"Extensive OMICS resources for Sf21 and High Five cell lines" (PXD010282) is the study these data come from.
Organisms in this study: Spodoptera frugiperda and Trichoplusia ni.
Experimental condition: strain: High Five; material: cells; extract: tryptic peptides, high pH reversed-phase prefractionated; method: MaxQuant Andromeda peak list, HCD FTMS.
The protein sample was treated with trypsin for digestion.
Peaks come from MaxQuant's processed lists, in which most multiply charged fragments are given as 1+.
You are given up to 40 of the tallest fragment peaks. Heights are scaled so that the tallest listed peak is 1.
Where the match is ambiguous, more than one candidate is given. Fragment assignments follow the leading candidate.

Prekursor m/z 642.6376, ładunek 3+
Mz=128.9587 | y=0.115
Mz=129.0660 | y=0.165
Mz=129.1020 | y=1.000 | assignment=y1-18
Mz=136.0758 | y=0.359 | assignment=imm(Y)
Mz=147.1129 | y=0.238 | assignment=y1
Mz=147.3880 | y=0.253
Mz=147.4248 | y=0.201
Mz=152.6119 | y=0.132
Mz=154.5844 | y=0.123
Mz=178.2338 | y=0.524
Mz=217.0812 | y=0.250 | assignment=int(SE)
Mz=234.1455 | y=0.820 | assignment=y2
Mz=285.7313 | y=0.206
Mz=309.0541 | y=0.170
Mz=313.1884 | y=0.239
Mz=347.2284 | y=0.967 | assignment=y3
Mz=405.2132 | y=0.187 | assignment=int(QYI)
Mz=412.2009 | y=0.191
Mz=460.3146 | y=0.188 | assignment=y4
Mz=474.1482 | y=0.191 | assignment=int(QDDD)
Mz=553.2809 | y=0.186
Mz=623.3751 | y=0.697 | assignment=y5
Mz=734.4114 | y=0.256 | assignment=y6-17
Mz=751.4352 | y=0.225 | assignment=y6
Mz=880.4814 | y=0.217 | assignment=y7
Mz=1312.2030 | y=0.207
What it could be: {"IKQDDDSEDEQYILSK": 0.90}
PTMs: none
Chemical formula: C81H128N20O34
Monoisotopic mass: 1924.8902 Da
Explained intensity: 67%
From protein: Telomere length and silencing protein 1 homolog (LOC113499926, A0A7E5W7X8)
Location: 29-44
Organism: Trichoplusia ni
Neutral mass: 1924.891 Da